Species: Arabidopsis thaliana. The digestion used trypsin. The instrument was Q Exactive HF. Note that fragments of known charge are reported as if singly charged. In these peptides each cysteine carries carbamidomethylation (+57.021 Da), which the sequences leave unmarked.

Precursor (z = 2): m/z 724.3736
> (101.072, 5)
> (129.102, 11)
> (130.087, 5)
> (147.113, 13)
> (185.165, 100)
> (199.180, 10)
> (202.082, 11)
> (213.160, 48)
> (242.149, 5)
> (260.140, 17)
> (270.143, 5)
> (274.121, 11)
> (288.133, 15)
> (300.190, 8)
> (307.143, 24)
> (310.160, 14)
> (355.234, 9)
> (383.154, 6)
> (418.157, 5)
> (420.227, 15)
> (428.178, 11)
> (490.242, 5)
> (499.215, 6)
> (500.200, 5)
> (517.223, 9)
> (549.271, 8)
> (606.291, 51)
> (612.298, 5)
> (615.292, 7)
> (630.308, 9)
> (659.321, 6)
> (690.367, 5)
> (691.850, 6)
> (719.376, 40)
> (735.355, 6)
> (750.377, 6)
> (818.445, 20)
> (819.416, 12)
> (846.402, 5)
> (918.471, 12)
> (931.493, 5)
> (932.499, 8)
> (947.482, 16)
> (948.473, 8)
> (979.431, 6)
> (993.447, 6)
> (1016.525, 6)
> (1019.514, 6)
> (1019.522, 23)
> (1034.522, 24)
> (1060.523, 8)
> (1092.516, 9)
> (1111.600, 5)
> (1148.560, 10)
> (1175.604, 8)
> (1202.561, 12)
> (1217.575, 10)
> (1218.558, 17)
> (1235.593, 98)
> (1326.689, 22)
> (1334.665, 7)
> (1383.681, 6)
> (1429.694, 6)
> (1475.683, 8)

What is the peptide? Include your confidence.
IVSNSEVIGEICK
Reliability: high
Next best: none found

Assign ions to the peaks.
147.113 y1 | 307.143 y2 | 420.227 y3 | 549.271 y4 | 606.291 y5 | 719.376 y6 | 818.445 y7 | 947.482 y8 | 1034.522 y9 | 1148.560 y10 | 1235.593 y11 | 1334.665 y12 | 213.160 b2 | 300.190 b3 | 630.308 b6 | 129.102 y1-H2O | 130.087 y1-NH3 | 1217.575 y11-H2O | 1218.558 y11-NH3 | 659.321 y12-NH3²⁺ | 612.298 b6-H2O | 185.165 a2 | 202.082 internal-SN | 274.121 internal-IC | 418.157 internal-SNSE